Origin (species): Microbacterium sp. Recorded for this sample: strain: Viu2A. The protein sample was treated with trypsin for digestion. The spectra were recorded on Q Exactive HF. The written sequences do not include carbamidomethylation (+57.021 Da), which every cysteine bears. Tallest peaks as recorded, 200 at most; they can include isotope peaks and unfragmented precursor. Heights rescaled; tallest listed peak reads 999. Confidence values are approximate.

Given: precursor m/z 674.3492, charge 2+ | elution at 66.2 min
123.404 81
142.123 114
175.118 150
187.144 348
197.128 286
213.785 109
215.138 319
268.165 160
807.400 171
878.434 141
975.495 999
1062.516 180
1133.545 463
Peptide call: ITASPAAVEAFDR [99%]
Mods: none
Elemental formula: C59H94N16O20
Monoisotopic mass: 1346.6830 Da
Precursor error: +0.6 ppm
Explained intensity: 91%
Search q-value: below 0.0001
Matched peaks: {"175.12": "y1", "807.40": "y7", "878.43": "y8", "975.50": "y9", "1062.52": "y10", "1133.55": "y11", "215.14": "b2", "197.13": "b2-H2O", "268.17": "b3-H2O", "187.14": "a2"}